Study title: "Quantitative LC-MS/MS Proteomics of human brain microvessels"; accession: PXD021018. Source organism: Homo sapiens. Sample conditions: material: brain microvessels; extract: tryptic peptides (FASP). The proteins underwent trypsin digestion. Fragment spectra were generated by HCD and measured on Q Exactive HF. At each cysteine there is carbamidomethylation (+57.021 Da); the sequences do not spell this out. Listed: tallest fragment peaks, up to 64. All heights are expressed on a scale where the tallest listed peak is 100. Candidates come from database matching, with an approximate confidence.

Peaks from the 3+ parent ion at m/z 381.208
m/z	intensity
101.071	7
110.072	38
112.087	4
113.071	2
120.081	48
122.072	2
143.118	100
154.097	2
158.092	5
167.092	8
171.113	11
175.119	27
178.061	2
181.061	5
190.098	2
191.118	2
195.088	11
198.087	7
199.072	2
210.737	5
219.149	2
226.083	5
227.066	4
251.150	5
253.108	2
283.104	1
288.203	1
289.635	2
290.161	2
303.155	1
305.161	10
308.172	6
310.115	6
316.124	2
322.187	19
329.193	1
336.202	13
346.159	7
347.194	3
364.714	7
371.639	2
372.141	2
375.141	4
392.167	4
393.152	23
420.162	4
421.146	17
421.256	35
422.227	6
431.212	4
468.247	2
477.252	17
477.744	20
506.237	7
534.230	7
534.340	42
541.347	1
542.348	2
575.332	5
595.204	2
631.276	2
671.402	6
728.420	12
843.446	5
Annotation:
143.118	a(2)
120.081	Imm-F
534.340	y(4)
110.072	Imm-H
421.256	y(3)
175.119	y(1)
477.744	y(8)-NH3(2+)
322.187	y(2)
477.252	y(8)-H2O(2+)
336.202	y(5)(2+)
728.420	y(6)
171.113	b(2)
195.088	int GH
305.161	y(2)-NH3
167.092	int GH-CO
101.071	Imm-Q
364.714	y(6)(2+)
671.402	y(5)
422.227	y(7)(2+)
308.172	int GHL
310.115	int DGH
843.446	y(7)
251.150	int HL
158.092	y(1)-NH3
112.087	Imm-R-NH3
Best candidate: GLQDGHLVFR - high
Mods: none
Theoretical neutral mass: 1140.6040 Da
Precursor neutral mass: 1140.602 Da
Cleavage: one end was not made by the enzyme